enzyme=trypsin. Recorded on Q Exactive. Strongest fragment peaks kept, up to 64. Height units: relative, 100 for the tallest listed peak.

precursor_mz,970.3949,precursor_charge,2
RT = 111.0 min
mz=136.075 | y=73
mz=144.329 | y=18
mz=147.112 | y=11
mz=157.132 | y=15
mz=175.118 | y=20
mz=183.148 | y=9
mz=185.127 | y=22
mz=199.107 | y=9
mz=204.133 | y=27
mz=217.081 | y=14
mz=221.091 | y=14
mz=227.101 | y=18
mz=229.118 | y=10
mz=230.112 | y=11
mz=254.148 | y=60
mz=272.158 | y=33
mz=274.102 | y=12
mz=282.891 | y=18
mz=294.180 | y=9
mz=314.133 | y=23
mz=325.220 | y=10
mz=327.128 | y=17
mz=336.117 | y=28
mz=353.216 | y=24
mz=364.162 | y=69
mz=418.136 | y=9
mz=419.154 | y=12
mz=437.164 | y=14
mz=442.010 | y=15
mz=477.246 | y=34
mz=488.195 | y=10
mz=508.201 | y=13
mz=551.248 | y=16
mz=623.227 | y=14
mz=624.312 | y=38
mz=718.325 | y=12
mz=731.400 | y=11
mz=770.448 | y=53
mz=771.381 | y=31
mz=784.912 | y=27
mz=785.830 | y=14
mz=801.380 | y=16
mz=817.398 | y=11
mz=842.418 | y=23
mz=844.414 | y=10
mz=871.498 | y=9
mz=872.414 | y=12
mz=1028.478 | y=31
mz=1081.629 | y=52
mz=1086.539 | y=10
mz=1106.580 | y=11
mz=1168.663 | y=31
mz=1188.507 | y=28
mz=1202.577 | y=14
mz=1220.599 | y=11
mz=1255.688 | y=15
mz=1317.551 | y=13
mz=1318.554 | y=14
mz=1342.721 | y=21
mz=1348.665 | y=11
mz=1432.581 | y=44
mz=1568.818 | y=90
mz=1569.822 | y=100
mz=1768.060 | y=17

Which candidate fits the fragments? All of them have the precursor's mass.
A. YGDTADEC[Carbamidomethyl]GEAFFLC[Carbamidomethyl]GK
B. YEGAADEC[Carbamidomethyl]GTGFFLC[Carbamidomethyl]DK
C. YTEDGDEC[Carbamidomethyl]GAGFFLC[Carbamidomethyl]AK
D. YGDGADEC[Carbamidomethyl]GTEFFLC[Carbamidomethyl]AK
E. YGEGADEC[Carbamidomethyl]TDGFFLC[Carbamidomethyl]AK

Option: A; peptide: YGDTADEC[Carbamidomethyl]GEAFFLC[Carbamidomethyl]GK. How many b and y ions match? 16 for A, 1 for B, 2 for C, 3 for D and 3 for E.

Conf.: 99%
What each peak is: 136.075 = imm Y | 147.112 = y1 | 204.133 = y2 | 221.091 = b2 | 274.102 = int GDT | 336.117 = b3 | 364.162 = y3 | 418.136 = int C[Carbamidomethyl]GEA | 419.154 = b4-H2O | 437.164 = b4 | 477.246 = y4 | 508.201 = b5 | 623.227 = b6 | 624.312 = y5 | 771.381 = y6 | 842.418 = y7 | 1028.478 = y9 | 1188.507 = y10 | 1317.551 = y11 | 1318.554 = y11 iso1 | 1432.581 = y12
Probable co-eluting peptide: ALSVPESSSPLTPLQSGLR [z=2] - 175.118 = y1 | 185.127 = b2 | 272.158 = b3 | 770.448 = y7 | 871.498 = y8 | 1081.629 = y10 | 1168.663 = y11 | 1255.688 = y12 | 1342.721 = y13 | 1568.818 = y15